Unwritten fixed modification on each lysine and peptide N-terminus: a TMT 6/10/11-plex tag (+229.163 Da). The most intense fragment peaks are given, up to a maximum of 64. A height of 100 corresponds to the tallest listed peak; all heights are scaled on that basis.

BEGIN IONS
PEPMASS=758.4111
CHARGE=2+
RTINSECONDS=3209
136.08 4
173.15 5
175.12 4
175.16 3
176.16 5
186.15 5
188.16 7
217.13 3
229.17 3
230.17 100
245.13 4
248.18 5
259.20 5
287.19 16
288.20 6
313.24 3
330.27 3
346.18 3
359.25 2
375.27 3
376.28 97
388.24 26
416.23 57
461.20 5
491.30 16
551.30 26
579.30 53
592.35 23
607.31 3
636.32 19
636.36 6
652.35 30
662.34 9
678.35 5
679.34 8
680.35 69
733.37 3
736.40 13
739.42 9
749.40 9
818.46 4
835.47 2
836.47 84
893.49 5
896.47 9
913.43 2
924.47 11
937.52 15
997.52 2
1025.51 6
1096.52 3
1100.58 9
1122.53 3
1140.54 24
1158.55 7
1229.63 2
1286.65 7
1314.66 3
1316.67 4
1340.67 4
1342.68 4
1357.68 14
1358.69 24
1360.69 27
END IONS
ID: GEYTPFTDK
How sure: almost certain, 99%
Mods: only the fixed ones | Molecular formula: C64[13C]8H108N12[15N]2O21 | Monoisotopic mass: 1514.8023 Da | Precursor error: +3.6 ppm | Intensity explained: 78% | Bond coverage: 8 of 8 | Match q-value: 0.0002 | Neutral mass: 1514.808 Da | Order taken from the database: none
Peak identities: 136.08 -> imm. Y; 217.13 -> int. PF-CO; 230.17 -> whole tag; 245.13 -> int. PF; 259.20 -> a1; 287.19 -> b1; 346.18 -> int. TPF; 359.25 -> y1-NH3; 376.28 -> y1; 388.24 -> a2; 416.23 -> b2; 461.20 -> int. PFTD; 491.30 -> y2; 551.30 -> a3; 579.30 -> b3; 592.35 -> y3; 652.35 -> a4; 662.34 -> b4-H2O; 680.35 -> b4; 739.42 -> y4; 749.40 -> precursor-H2O++; 818.46 -> y5-H2O; 836.47 -> y5; 896.47 -> a6; 924.47 -> b6; 937.52 -> y6; 997.52 -> a7; 1025.51 -> b7; 1100.58 -> y7; 1122.53 -> b8-H2O; 1140.54 -> b8; 1229.63 -> y8

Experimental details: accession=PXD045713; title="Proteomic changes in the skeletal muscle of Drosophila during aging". This sample is of Drosophila melanogaster origin. Sample details: run type: fraction series; strain: w1118; material: thorax (skeletal muscle), male; mixed conditions: age 1 week and 8 weeks; fraction: 15. The sample was digested using trypsin. The instrument was Orbitrap Fusion, and the fragmentation method was HCD.